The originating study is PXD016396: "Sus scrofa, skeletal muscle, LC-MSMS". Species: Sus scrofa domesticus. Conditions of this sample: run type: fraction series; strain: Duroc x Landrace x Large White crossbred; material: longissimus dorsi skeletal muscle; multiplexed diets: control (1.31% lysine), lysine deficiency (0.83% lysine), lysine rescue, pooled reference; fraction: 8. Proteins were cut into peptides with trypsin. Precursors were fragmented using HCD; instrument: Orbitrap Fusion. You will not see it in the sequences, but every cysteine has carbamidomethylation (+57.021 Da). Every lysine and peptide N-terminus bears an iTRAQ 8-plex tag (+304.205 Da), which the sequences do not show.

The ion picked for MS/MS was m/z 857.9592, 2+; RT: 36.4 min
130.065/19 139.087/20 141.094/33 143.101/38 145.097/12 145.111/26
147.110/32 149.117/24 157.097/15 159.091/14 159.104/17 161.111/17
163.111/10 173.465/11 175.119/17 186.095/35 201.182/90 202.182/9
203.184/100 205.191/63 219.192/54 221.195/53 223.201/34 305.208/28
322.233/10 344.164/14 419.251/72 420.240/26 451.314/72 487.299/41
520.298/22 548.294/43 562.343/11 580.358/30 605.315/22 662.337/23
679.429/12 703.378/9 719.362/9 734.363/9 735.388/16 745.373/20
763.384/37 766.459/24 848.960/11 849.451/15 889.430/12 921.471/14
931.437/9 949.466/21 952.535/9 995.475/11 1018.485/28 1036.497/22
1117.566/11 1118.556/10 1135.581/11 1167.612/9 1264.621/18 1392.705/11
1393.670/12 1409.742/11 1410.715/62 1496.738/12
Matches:
1. NEGGTWSVEK (prob. 99%)
PTMs: only the fixed ones | Elemental formula: C61[13C]14H119N19[15N]2O24 | Neutral mass: 1713.904 Da | Order not shown by the fragments: none
Ions assigned: 159.091 (imm. W), 419.251 (b1), 451.314 (y1), 520.298 (a2), 548.294 (b2), 562.343 (y2-H2O), 580.358 (y2), 605.315 (b3), 662.337 (b4), 679.429 (y3), 735.388 (a5), 745.373 (b5-H2O), 763.384 (b5), 766.459 (y4), 848.960 (parent-H2O^2), 849.451 (parent-NH3^2), 921.471 (a6), 931.437 (b6-H2O), 949.466 (b6), 952.535 (y5), 1018.485 (b7-H2O), 1036.497 (b7), 1117.566 (b8-H2O), 1118.556 (b8-NH3), 1135.581 (b8), 1167.612 (y8), 1264.621 (b9)